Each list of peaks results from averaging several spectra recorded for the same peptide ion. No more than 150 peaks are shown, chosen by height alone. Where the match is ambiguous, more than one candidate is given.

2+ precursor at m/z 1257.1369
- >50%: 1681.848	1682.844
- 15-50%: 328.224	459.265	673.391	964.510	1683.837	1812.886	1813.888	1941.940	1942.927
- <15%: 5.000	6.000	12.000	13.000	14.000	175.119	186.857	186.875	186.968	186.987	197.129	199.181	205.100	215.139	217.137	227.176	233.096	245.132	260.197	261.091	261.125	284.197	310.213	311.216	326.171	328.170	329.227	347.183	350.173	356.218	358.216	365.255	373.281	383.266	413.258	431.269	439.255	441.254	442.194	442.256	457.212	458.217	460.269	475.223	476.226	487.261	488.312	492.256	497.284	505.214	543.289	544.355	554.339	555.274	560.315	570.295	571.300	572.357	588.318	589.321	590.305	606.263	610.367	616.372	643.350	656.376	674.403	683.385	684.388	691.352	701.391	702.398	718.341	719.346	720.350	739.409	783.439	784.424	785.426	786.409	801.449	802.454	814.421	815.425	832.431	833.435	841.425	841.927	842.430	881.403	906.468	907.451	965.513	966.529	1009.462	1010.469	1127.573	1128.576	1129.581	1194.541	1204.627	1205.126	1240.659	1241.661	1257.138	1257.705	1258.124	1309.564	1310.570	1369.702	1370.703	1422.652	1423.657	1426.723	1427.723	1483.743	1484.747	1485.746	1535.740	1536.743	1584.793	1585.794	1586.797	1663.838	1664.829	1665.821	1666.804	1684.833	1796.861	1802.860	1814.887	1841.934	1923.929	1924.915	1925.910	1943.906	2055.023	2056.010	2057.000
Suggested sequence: LLTMIEMPTGGELYYQGQDLLK (prob. 0.99)
Modified residues: none; Molecular formula: C113H181N25O35S2; From protein: Dipeptide transport ATP-binding protein DppF (dppF, P37313); Stretches of unproven order: L21-K22
Matched peaks: y2 (260.197); y3 (373.281); y4 (488.312); y5 (616.372); y6 (673.391); y7 (801.449); y8 (964.510); y9 (1127.573); y10 (1240.659); y11 (1369.702); y12 (1426.723); y13 (1483.743); y14 (1584.793); y15 (1681.848); y15^2+ (841.425); y16 (1812.886); y17 (1941.940); y18 (2055.023); b2 (227.176); b3 (328.224); b4 (459.265); b6 (701.391); b7 (832.431); y7-18 (783.439); y7-17 (784.424); y15-18 (1663.838); y15-17 (1664.829); y17-18 (1923.929); b3-18 (310.213); b4-18 (441.254); b5-18 (554.339); b6-18 (683.385); b7-18 (814.421); a2 (199.181); a4 (431.269); prec^2+ (1257.138); internal-LT-18 (197.129); internal-TM-28 (205.100); internal-LT (215.139); internal-MI-28 (217.137); internal-TM (233.096); internal-MI (245.132); internal-EM (261.091); internal-PTGGE (442.194); internal-TMIE (475.223); internal-MIEM (505.214); internal-PTGGEL (555.274); b3-18 M+1 (311.216); b3 M+1 (329.227); b4-18 M+1 (442.256); b4 M+1 (460.269); internal-TMIE M+1 (476.226); y6 M+1 (674.403); b6-18 M+1 (684.388); b6 M+1 (702.398); y7-17 M+1 (785.426); y7 M+1 (802.454); b7-18 M+1 (815.425); b7 M+1 (833.435); y15^2+ M+1 (841.927); y15^2+ M+2 (842.430); y8 M+1 (965.513); y8 M+2 (966.529); y9 M+1 (1128.576); y9 M+2 (1129.581); y10 M+1 (1241.661); y11 M+1 (1370.703); y12 M+1 (1427.723); y13 M+1 (1484.747); y13 M+2 (1485.746); y14 M+1 (1585.794); y14 M+2 (1586.797); y15-17 M+1 (1665.821); y15-17 M+2 (1666.804); y15 M+1 (1682.844); y15 M+2 (1683.837); y15 M+3 (1684.833); y16 M+1 (1813.888); y16 M+2 (1814.887); y17-18 M+1 (1924.915); y17-18 M+2 (1925.910); y17 M+1 (1942.927); y17 M+2 (1943.906); y18 M+1 (2056.010); y18 M+2 (2057.000)

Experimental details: Sample species: Escherichia coli. Method used for fragmentation: HCD.